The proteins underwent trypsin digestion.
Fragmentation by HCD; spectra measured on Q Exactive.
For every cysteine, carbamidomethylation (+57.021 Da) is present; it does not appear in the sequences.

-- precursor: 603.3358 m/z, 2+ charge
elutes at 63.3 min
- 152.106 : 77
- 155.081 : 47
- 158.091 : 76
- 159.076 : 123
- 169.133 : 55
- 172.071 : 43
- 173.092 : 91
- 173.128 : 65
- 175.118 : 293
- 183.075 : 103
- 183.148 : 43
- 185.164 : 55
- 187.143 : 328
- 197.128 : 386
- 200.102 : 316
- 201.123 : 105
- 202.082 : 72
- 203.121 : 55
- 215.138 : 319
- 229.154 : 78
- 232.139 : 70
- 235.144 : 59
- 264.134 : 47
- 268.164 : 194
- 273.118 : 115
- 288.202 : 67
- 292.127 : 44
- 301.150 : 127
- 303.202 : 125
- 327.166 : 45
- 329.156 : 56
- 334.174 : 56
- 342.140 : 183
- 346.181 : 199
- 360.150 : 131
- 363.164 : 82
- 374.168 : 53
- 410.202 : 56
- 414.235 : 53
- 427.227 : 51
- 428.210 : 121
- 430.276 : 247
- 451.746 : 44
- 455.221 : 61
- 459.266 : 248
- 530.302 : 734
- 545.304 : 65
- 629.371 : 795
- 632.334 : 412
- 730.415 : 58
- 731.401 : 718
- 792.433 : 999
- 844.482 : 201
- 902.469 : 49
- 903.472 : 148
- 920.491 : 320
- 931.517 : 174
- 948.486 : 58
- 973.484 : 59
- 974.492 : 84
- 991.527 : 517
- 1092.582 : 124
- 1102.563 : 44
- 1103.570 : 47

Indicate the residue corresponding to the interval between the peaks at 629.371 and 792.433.
The two peaks differ by 163.062; this matches tyrosine (Y), residue mass 163.063.

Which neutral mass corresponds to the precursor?
By the relation M = (m/z − 1.00728) × 2, M is 1204.657 Da.

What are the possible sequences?
  LTAQYVALNGR, probability 0.99

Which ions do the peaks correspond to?
int TA-H2O 155.081
y1-NH3 158.091
int NG 172.071
int TA 173.092
y1 175.118
a2 187.143
b2-H2O 197.128
int AQ 200.102
b2 215.138
y2 232.139
int QY-CO 264.134
b3-H2O 268.164
int QY 292.127
int TAQ 301.150
y3-NH3 329.156
int YVA 334.174
y3 346.181
int AQY 363.164
b4 414.235
y4 459.266
y5 530.302
y6 629.371
y7 792.433
y8-NH3 903.472
y8 920.491
y9-NH3 974.492
y9 991.527
y10 1092.582